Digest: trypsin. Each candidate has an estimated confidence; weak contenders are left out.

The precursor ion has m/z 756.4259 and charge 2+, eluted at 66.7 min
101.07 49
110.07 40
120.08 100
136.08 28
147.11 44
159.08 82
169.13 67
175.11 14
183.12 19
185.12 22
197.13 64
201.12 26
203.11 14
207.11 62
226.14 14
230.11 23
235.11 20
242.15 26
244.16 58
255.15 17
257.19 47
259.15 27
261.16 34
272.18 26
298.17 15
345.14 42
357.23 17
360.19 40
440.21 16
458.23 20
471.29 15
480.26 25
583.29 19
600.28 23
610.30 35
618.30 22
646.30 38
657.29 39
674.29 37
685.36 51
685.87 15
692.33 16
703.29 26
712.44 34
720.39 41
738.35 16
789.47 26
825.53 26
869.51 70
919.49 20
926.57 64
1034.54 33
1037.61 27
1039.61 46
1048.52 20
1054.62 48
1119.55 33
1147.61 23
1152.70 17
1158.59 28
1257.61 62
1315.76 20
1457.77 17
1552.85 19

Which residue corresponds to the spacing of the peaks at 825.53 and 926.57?
A residue mass of 101.05, that of threonine (T), matches the observed gap of 101.04.

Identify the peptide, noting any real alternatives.
SAADLQTLLQNLPK [99%]

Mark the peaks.
imm Q (101.07), b3 (230.11), y2 (244.16), b4 (345.14), b5-H2O (440.21), b5 (458.23), y4 (471.29), y6 (712.44), y7 (825.53), y8 (926.57), y9-NH3 (1037.61), y9 (1054.62)

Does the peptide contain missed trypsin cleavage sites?
None.

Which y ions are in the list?
y2, y4, y6, y7, y8 and y9.

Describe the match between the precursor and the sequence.
The calculated m/z is 756.4250, so the error is +1.1 ppm.

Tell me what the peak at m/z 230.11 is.
mz=230.11; ion=b3; description=the first 3 residues (SAA), charge 1+